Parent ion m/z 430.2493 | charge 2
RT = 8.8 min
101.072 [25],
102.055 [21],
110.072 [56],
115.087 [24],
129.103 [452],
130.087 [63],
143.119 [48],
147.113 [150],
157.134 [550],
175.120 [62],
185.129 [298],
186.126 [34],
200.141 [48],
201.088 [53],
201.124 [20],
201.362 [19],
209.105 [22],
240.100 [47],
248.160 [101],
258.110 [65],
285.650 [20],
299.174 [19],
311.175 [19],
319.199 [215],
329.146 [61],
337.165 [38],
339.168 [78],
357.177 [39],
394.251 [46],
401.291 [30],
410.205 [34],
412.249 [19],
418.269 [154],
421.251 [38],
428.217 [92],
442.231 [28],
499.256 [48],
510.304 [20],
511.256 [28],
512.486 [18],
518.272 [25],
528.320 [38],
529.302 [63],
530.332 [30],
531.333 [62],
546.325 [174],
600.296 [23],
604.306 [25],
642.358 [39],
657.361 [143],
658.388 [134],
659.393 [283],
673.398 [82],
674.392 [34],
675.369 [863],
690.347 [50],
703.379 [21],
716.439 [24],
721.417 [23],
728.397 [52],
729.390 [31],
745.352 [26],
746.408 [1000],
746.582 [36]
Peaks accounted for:
y1 +K	147.113
y2 +T	248.160
y3 +A	319.199
y4 +V	418.269
y5 +Q	546.325
y6 +E	675.369
y7 +A	746.408
b2 +LA	185.129
b4 +EQ	442.231
y1-H2O	129.103
y1-NH3	130.087
y4-NH3 2+	201.124
y5-H2O	528.320
y5-NH3	529.302
y6-H2O	657.361
y7-H2O	728.397
a2	157.134
internal-AE	201.088
internal-EQ-H2O	240.100
internal-EQ	258.110
internal-QVA	299.174
internal-AEQ	329.146
internal-EQV-H2O	339.168
internal-EQV	357.177
internal-AEQV	428.217
Q immonium	101.072
E immonium	102.055
Likeliest peptide: LAEQVATK (99%)
Mods: none; Molecular formula: C37H66N10O13; Monoisotopic mass: 858.4811 Da; Intensity explained: 75%; Bond coverage: 7 of 7; Protein match: Elongation factor Ts (tsf, Q72DQ6); Taxon: Nitratidesulfovibrio vulgaris; Neutral mass: 858.484 Da

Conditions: The study covers Nitratidesulfovibrio vulgaris str. Hildenborough and Methanococcus maripaludis S2. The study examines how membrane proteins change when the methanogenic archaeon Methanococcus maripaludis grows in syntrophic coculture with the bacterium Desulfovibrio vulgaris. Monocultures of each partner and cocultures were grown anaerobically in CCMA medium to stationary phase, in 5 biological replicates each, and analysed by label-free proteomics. Sample details: material: whole cells; medium: CCMA medium, anaerobic, 37 °C; time: stationary phase. Protease: trypsin. The instrument in this experiment was Orbitrap Exploris 480; ions were fragmented by HCD.